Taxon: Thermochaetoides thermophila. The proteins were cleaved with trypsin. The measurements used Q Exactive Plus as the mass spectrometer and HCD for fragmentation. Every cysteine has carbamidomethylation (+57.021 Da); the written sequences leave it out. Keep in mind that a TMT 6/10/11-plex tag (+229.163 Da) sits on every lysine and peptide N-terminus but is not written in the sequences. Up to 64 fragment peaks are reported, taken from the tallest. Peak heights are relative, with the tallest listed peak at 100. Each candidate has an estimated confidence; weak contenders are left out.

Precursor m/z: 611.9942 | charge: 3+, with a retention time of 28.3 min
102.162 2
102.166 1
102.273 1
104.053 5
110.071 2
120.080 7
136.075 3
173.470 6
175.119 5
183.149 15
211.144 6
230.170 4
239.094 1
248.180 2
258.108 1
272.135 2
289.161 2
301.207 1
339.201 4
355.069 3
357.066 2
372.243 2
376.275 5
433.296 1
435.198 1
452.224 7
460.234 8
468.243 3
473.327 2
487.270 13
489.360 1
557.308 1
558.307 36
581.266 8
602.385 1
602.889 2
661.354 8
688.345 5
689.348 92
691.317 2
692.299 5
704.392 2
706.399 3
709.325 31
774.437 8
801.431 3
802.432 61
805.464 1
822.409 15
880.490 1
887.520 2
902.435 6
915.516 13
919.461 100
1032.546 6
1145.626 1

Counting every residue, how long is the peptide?
14 amino acid residues.

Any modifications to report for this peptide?
No modification to report.

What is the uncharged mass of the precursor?
From (m/z − 1.00728) × 3 we get 1832.961 Da.

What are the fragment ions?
{"y1 +R": 175.119, "y2 +N": 289.161, "y3 +Y": 452.224, "y4 +E": 581.266, "y5 +Q": 709.325, "y6 +I": 822.409, "y7 +P": 919.461, "y7++": 460.234, "y8 +L": 1032.546, "y9 +L": 1145.626, "b1 +A": 301.207, "b2 +A": 372.243, "b3 +D": 487.270, "b4 +A": 558.307, "b5 +M": 689.348, "b6 +L": 802.432, "b7 +L": 915.516, "y2-NH3": 272.135, "y3-NH3": 435.198, "y5-H2O": 691.317, "y5-NH3": 692.299, "y7-NH3": 902.435, "a5": 661.354, "a6": 774.437, "a7": 887.520, "internal-LP-CO": 183.149, "internal-LP": 211.144, "internal-QE": 258.108, "internal-PIQ": 339.201, "internal-PIQE": 468.243, "imm(M)": 104.053, "imm(Y)": 136.075, "tag ion": 230.170}

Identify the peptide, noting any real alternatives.
AADAMLLPIQEYNR 99%

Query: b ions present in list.
b1, b2, b3, b4, b5, b6 and b7.

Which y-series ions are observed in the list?
y1, y2, y3, y4, y5, y6, y7, y8 and y9.